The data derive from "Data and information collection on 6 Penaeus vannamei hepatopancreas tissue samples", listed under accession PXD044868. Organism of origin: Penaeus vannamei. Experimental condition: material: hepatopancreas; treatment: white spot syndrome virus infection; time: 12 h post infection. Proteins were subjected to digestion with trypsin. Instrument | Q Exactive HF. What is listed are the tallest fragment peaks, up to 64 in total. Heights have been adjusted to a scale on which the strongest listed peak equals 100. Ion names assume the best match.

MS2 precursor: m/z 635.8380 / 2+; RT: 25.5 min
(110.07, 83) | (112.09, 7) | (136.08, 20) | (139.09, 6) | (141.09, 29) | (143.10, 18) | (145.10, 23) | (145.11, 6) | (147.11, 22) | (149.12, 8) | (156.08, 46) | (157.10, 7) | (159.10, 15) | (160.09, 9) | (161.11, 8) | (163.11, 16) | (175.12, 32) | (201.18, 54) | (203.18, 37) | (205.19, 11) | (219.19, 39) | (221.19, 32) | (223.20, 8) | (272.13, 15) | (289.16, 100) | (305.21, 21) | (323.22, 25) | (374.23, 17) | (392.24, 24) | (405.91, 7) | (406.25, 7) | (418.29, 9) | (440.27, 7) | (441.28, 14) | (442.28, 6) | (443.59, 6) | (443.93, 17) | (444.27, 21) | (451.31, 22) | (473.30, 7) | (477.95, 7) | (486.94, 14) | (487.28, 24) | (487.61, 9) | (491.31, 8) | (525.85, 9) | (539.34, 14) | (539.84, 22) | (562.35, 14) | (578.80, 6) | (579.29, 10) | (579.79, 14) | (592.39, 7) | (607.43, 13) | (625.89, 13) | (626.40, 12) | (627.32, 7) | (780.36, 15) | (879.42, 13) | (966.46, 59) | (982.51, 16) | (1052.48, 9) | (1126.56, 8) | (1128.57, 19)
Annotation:
mz,ion
175.12,y1
289.16,y2
780.36,y7
879.42,y8
392.24,b1
491.31,b2
562.35,b3
982.51,b7
272.13,y2-NH3
473.30,b2-H2O
627.32,precursor-NH3^2
112.09,immonium R-NH3
Sequence: [+304.2054]-SVAFSADNR, probability 0.98
Modified residues: an iTRAQ 8-plex tag on the N-terminus | Elemental formula: C47[13C]7H87N16[15N]O18 | Theoretical neutral mass: 1269.6620 Da | Mass error: -0.4 ppm | Share of listed intensity explained: 21% | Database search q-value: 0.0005 | Precursor neutral mass: 1269.661 Da | Termini: one end was not made by the enzyme | Residues whose order the peaks leave open: F4-D7